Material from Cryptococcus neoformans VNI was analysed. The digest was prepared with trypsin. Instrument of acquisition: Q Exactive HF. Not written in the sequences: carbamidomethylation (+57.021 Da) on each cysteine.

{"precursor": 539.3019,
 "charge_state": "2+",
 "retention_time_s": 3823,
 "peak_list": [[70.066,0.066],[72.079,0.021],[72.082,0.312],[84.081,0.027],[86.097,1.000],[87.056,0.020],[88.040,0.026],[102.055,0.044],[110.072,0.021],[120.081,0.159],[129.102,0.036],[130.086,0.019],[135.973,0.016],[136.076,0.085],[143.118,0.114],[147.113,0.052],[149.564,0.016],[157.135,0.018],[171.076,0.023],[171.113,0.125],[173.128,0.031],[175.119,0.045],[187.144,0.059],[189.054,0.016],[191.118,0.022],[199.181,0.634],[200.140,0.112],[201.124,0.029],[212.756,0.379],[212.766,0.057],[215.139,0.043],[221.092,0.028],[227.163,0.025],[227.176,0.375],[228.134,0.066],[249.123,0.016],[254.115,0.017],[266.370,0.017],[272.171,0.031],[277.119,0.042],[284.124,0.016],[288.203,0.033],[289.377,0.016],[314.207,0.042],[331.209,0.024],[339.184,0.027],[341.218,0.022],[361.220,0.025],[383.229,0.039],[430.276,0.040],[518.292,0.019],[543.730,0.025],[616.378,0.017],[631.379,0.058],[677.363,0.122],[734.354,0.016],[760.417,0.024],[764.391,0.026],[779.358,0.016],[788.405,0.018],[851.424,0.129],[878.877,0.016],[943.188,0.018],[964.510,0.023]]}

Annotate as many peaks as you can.
175.12,y1
288.20,y2
677.36,y5
339.18,y5++
764.39,y6
851.42,y7
964.51,y8
227.18,b2
314.21,b3
383.23,b4-H2O
199.18,a2
173.13,internal LS-CO
201.12,internal LS
70.07,immonium P
86.10,immonium L/I
102.06,immonium E
136.08,immonium Y

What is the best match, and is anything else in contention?
1) ILSSPYEIR: 99%

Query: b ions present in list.
b2 and b3.

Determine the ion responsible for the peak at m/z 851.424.
m/z 851.424 corresponds to y7, i.e. the last 7 residues (SSPYEIR), charge 1+.

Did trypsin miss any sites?
There are none.